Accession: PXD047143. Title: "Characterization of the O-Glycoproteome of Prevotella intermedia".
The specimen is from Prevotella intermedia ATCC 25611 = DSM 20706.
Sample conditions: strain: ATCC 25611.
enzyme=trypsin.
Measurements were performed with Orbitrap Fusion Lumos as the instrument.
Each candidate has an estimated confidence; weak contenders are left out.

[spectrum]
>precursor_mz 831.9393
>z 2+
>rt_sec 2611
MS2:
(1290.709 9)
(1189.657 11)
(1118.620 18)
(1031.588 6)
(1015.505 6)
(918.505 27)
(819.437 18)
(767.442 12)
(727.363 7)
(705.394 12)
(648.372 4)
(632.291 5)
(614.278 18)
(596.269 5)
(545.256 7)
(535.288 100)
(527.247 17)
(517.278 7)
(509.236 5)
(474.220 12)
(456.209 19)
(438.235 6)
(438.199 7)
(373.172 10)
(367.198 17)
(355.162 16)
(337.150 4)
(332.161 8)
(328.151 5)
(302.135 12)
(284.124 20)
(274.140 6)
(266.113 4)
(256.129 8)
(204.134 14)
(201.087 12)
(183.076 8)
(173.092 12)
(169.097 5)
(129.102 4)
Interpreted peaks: 129.102 -> y(1)-H2O | 169.097 -> PA internal | 173.092 -> a(2) | 183.076 -> b(2)-H2O | 201.087 -> b(2) | 204.134 -> y(2) | 274.140 -> a(3) | 284.124 -> b(3)-H2O | 302.135 -> b(3) | 332.161 -> PAY internal | 355.162 -> b(4)-H2O | 367.198 -> y(3) | 373.172 -> b(4) | 438.235 -> y(4) | 456.209 -> b(5)-H2O | 474.220 -> b(5) | 527.247 -> b(6)-H2O | 535.288 -> y(5) | 545.256 -> b(6) | 614.278 -> b(7)-H2O | 632.291 -> b(7) | 648.372 -> y(6) | 705.394 -> y(7) | 727.363 -> b(8)-H2O | 819.437 -> y(8) | 918.505 -> y(9) | 1015.505 -> b(11) | 1031.588 -> y(10) | 1118.620 -> y(11) | 1189.657 -> y(12) | 1290.709 -> y(13)
Proposed peptide: [+42.0106]-SATATASIVNGLPAYGK (very likely)
Calculated mass: 1661.8625 Da
Mass error: +1.0 ppm
Matched intensity: 89%
Bonds covered: 14 of 16
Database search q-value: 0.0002
Neutral mass: 1661.864 Da
Stretches of unproven order: S1-A2, G16-K17